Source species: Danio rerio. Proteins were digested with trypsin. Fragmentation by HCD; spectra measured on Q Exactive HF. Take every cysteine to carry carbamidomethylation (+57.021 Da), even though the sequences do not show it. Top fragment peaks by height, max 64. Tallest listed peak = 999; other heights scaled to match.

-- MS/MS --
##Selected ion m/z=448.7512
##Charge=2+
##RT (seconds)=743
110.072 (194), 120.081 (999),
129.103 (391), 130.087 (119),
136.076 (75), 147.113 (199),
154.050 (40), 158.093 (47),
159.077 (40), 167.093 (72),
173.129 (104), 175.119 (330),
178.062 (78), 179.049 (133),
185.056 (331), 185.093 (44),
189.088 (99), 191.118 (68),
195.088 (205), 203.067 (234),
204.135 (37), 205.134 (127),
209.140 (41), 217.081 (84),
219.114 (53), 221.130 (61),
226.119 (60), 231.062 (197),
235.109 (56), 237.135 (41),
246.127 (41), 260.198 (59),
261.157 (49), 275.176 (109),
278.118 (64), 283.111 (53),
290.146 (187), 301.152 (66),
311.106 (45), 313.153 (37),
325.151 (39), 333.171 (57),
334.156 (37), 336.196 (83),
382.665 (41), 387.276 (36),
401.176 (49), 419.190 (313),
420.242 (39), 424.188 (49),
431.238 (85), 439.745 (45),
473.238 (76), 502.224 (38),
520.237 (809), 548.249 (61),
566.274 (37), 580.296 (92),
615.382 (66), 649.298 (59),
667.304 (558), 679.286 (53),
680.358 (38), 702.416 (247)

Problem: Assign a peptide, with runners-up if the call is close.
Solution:
1) GHSIDVIR [98%]

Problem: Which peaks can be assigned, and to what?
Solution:
m/z 110.072: imm. H
m/z 158.093: y1-NH3
m/z 167.093: a2
m/z 175.119: y1
m/z 195.088: b2
m/z 387.276: y3
m/z 420.242: y7²⁺
m/z 439.745: precursor-H2O²⁺
m/z 615.382: y5
m/z 702.416: y6